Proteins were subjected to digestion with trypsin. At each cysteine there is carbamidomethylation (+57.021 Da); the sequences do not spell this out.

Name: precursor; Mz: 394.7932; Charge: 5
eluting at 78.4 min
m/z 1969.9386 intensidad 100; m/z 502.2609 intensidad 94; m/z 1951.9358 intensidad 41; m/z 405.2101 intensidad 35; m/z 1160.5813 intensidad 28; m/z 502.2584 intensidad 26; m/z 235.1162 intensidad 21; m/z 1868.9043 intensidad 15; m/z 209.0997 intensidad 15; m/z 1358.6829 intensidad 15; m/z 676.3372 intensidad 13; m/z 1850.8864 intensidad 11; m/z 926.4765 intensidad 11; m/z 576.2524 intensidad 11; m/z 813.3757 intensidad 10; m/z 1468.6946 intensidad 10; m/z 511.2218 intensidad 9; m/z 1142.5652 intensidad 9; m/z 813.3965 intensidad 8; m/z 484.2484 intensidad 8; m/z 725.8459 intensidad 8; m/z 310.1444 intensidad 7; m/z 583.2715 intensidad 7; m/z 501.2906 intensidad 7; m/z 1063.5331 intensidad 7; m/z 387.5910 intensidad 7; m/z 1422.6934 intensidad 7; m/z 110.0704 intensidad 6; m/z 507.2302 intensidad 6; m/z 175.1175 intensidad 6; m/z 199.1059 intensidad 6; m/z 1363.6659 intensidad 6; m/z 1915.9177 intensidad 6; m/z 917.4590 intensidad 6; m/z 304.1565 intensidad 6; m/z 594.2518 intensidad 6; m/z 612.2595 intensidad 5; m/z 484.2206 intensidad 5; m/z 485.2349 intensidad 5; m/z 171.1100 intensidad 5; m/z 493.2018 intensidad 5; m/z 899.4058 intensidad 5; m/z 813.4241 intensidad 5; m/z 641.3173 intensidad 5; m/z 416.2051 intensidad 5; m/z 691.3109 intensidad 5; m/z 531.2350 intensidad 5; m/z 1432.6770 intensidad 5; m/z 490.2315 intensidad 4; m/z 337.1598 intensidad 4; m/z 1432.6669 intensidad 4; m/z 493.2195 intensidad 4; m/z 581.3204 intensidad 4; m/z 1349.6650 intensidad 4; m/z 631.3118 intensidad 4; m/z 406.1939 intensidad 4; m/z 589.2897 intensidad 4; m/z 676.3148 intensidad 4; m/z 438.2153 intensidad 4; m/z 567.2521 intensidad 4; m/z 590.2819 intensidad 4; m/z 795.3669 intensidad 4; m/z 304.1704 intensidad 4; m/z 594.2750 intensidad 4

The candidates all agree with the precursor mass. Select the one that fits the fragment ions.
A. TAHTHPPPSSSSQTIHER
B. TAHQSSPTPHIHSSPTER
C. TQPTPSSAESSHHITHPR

Candidate B.

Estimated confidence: 0.99
Peaks accounted for: 1969.9386 = precursor | 502.2609 = y4 | 405.2101 = y3 | 1160.5813 = y10 | 1868.9043 = y17 | 1358.6829 = y12 | 676.3372 = y6 | 1850.8864 = y17-H2O | 926.4765 = y8 | 813.3757 = y7 | 1468.6946 = b14 | 1142.5652 = y10-H2O | 484.2484 = y4-H2O | 725.8459 = b14-H2O++ | 1063.5331 = y9 | 110.0704 = imm(H) | 507.2302 = b5-H2O | 175.1175 = y1 | 199.1059 = int. PT | 1363.6659 = b13-H2O | 304.1565 = y2 | 594.2518 = b6-H2O | 485.2349 = y4-NH3 | 691.3109 = b7-H2O | 490.2315 = b14+++ | 337.1598 = int. AHQ | 631.3118 = y11++ | 589.2897 = y5 | 438.2153 = b4 | 795.3669 = y7-H2O